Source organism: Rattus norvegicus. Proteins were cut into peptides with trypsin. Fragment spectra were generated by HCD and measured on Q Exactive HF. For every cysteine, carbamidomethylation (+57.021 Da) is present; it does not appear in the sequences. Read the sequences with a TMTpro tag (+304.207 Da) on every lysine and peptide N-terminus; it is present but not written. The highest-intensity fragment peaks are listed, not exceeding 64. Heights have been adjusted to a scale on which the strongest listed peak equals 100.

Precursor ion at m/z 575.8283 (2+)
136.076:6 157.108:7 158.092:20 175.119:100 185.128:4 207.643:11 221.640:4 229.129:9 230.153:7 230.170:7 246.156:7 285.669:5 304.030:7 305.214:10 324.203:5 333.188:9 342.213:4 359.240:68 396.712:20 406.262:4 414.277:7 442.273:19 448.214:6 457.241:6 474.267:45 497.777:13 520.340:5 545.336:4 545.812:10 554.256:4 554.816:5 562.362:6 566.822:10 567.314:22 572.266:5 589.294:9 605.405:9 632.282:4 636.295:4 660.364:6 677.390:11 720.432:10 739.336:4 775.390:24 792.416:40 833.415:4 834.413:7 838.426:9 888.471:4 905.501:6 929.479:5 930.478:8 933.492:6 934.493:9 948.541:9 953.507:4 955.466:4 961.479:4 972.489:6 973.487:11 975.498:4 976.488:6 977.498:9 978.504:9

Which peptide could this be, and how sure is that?
#1 TRDDLAR (99%)

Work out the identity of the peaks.
157.11,y1-H2O
158.09,y1-NH3
175.12,y1
185.13,internal LA
229.13,y2-NH3
246.16,y2
305.21,cleaved tag
342.21,y3-NH3
359.24,y3
396.71,b4++
406.26,b1
457.24,y4-NH3
474.27,y4
545.34,b2-NH3
562.36,b2
566.82,prec-H2O++
567.31,prec-NH3++
572.27,y5-NH3
589.29,y5
660.36,b3-NH3
677.39,b3
775.39,b4-NH3
792.42,b4
888.47,b5-NH3
905.50,b5

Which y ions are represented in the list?
y1, y2, y3, y4 and y5.

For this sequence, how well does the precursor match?
That is an error of -0.5 ppm, since the calculated m/z is 575.8286.

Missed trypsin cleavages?
Missed cleavages: 1; C-terminal to R2.